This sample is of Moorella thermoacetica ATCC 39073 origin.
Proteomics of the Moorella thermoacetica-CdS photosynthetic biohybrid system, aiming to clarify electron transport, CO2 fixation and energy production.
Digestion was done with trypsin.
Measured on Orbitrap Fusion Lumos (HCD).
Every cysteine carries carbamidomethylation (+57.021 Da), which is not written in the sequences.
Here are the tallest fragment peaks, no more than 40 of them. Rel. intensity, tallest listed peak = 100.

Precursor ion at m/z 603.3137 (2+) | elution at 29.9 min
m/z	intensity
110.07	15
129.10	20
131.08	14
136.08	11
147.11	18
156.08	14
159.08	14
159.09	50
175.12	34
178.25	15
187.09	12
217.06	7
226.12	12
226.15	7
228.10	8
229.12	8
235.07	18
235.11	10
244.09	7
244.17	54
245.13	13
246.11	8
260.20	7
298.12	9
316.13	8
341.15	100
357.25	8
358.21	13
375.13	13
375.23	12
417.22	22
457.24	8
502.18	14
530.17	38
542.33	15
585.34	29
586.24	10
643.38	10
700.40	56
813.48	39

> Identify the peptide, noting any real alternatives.
SASM(+15.99)LGTGQLPK (prob. 0.99)

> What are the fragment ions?
129.10 is y_1-H2O | 131.08 is a_2 | 147.11 is y_1 | 159.08 is b_2 | 226.15 is y_2-H2O | 228.10 is b_3-H2O | 244.17 is y_2 | 246.11 is b_3 | 357.25 is y_3 | 375.13 is b_4-H2O | 542.33 is y_5 | 643.38 is y_6 | 700.40 is y_7 | 813.48 is y_8

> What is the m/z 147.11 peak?
The signal at m/z 147.11 corresponds to y_1, namely the last residue (K), charge 1+.